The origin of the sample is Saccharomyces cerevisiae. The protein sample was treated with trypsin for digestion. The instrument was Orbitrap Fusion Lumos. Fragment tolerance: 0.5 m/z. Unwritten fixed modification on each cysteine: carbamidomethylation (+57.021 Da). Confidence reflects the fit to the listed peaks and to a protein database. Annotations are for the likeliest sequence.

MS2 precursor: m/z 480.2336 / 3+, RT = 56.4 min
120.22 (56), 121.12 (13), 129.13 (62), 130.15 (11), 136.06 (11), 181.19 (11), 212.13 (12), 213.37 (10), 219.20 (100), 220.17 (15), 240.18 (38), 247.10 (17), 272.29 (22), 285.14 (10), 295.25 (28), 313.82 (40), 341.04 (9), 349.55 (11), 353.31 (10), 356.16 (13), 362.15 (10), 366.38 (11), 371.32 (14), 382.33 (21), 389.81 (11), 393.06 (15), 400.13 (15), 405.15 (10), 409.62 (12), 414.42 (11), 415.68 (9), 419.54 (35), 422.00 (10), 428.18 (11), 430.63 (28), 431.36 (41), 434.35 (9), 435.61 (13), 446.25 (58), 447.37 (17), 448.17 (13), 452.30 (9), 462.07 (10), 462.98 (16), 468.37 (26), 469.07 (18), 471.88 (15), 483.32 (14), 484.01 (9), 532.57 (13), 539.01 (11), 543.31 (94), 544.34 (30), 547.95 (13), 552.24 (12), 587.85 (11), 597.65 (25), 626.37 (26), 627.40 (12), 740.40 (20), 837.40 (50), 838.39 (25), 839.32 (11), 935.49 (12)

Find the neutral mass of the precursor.
M = (m/z − 1.00728) × 3 = 1437.679 Da.

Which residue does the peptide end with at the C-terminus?
R = arginine.

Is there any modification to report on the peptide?
Yes. Modification list: phosphorylation on T7.

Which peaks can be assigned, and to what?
{"446.25": "y4", "543.31": "y5 +P", "272.29": "y5++", "935.49": "y8 +PNT[Phospho]", "468.37": "y8++", "532.57": "y9++ +K", "431.36": "y11+++ +VE", "247.10": "b2 +FV", "626.37": "y6-H3PO4", "313.82": "y6-H3PO4++", "740.40": "y7-H3PO4", "547.95": "y10-H3PO4++", "219.20": "a2", "419.54": "y7++ or y8-H3PO4++", "120.22": "F immonium", "447.37": "y4 M+1", "544.34": "y5 M+1", "627.40": "y6-H3PO4 M+1"}

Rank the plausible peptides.
FVEKPNT[Phospho]PPSSR (confidence 0.99)

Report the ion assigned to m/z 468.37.
The signal at m/z 468.37 corresponds to y8++, namely the last 8 residues (PNTPPSSR), charge 2+.

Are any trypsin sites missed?
None were missed.

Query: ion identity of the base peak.
Peak m/z 219.20 -> a2: the first 2 residues (FV), charge 1+, minus CO.

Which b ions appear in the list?
b2.